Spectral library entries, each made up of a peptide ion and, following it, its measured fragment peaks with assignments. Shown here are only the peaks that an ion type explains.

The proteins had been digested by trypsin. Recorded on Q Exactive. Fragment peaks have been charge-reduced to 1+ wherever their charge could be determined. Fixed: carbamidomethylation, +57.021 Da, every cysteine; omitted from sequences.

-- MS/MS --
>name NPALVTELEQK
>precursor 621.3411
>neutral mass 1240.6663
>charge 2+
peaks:
	212.102: 100 <b2>
	747.384: 71 <y6>
	283.139: 66 <b3>
	266.112: 61 <b3-NH3>
	195.076: 44 <b2-NH3>
	959.532: 42 <y8>
	258.144: 34 <y2-NH3>
	129.102: 33 <y1-H2O>
	169.096: 30 <int(PA)>
	386.202: 30 <y3-H2O>
	275.170: 25 <y2>
	184.107: 23 <a2>
	396.221: 21 <b4>
	379.195: 20 <b4-NH3>
	257.159: 19 <y2-H2O>
	1030.570: 18 <y9>
	517.299: 18 <y4>
	141.102: 17 <int(PA-CO)>
	265.128: 17 <b3-H2O>
	147.113: 17 <y1>
	282.179: 16 <int(PAL)>
	646.335: 15 <y5>
	231.097: 10 <int(TE)>
	130.086: 10 <y1-NH3>
	404.209: 9 <y3>
	185.128: 8 <int(AL)>
	243.133: 7 <int(EL)>
	443.246: 7 <int(LVTE)>
	157.132: 6 <int(AL-CO)>
ID confidence: 0.99